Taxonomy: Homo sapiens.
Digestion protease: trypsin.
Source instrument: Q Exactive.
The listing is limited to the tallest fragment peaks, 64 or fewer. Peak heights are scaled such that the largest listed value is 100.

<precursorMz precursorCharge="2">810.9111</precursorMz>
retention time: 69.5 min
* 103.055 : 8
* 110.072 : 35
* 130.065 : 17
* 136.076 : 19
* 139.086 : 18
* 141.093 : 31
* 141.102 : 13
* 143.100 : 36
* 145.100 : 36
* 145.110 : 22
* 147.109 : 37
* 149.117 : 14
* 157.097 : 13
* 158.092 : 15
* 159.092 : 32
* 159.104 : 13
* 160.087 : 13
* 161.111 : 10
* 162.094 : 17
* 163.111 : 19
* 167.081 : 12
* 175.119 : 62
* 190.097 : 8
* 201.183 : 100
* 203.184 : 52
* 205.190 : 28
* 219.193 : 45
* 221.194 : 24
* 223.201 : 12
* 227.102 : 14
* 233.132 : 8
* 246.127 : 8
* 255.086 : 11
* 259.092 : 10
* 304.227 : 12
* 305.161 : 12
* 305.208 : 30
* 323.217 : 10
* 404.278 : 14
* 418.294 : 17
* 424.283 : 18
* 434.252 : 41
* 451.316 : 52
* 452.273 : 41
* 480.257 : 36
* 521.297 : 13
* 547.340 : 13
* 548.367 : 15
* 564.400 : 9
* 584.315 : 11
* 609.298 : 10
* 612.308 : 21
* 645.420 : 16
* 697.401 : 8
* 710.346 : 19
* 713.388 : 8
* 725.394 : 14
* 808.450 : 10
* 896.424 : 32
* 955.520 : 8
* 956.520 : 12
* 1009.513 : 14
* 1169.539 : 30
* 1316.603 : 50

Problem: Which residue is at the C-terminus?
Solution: Arginine, i.e. R.

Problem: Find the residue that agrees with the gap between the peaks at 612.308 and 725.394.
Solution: The gap amounts to 113.086; the matching residue is leucine or isoleucine (L/I) at residue mass 113.084.

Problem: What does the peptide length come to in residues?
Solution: Residues: 10.

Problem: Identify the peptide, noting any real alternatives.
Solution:
1. (itraq8)-FC(cam)IWTESAFR (confidence 99%)

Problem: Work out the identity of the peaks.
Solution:
- y1, 175.119
- y4, 480.257
- y5, 609.298
- y6, 710.346
- y7, 896.424
- y8, 1009.513
- y9, 1169.539
- b2, 612.308
- b3, 725.394
- y1-17, 158.092
- y2-17, 305.161
- a1, 424.283
- a2, 584.315
- a3, 697.401
- immonium W, 159.092

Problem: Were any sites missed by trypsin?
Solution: None were missed.

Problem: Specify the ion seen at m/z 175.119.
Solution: m/z 175.119 represents y1, namely the last residue (R), charge 1+.

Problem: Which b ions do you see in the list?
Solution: b2 and b3.